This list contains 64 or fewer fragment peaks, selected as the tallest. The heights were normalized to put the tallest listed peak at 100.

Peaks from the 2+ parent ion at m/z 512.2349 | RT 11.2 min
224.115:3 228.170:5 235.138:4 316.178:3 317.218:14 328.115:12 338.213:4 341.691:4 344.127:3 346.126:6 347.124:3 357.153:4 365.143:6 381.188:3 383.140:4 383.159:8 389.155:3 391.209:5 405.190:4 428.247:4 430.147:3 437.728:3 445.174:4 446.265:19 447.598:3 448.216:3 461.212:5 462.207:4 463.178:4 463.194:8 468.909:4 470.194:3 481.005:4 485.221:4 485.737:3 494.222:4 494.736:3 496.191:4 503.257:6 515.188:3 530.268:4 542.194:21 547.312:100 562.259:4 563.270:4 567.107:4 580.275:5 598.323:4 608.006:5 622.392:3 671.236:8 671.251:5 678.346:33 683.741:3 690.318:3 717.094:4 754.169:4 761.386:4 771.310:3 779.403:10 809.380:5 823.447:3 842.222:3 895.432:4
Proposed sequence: EDTMTEVKA
Estimated probability: 0.99
PTMs: none
Calculated monoisotopic mass: 1022.4590 Da
Precursor error: -3.7 ppm
Share of listed intensity explained: 48%
Bonds covered: 5 of 8
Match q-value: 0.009
Protein's organism: Mus musculus
Neutral mass: 1022.455 Da
Peak assignments:
int VK	228.17
y3	317.22
b3-H2O	328.12
b3	346.13
y4-H2O	428.25
y4	446.27
int MTEV	461.21
y5	547.31
y6	678.35
y7-H2O	761.39
y7	779.40

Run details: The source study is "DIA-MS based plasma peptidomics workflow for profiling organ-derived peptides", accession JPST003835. Source species: Mus musculus. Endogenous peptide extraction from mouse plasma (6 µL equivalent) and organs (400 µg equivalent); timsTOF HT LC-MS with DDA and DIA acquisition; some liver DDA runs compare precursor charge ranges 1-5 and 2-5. Recorded for this sample: material: plasma; extract: endogenous peptide extract. Protease digestion: not performed. Instrument = timsTOF HT.